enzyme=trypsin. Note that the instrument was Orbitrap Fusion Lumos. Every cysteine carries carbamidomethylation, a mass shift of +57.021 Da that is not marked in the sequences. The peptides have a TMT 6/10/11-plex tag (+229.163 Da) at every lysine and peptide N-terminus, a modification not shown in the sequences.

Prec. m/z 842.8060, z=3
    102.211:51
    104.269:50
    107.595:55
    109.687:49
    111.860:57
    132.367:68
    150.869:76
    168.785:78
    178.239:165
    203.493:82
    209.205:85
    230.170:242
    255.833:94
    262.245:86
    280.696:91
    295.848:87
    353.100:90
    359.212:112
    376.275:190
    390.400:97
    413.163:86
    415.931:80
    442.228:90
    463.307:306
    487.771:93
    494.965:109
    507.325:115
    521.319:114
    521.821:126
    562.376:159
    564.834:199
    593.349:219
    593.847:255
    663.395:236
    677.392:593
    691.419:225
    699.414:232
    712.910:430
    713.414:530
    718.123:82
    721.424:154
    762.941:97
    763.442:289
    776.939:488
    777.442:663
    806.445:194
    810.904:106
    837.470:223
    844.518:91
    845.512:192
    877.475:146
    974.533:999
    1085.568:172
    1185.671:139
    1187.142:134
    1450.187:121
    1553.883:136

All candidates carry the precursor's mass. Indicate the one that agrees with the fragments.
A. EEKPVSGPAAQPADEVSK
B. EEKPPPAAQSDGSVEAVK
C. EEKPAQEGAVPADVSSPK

Best fit: A
A count of matched b and y ions gives 16 for A, 3 for B and 4 for C.

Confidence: firm
Matched peaks: 230.170 (intact tag), 359.212 (b1), 376.275 (y1), 413.163 (internal-PADE), 463.307 (y2), 487.771 (y7(2+)), 521.319 (b5(2+)), 521.821 (b5(2+) M+1), 562.376 (y3), 564.834 (b6(2+)), 593.349 (b7(2+)), 593.847 (b7(2+) M+1), 677.392 (b9(2+)), 691.419 (y4), 712.910 (b10(2+)), 713.414 (b10(2+) M+1), 776.939 (b11(2+)), 777.442 (b11(2+) M+1), 806.445 (y5), 845.512 (b3), 877.475 (y6), 974.533 (y7), 1085.568 (y8-NH3)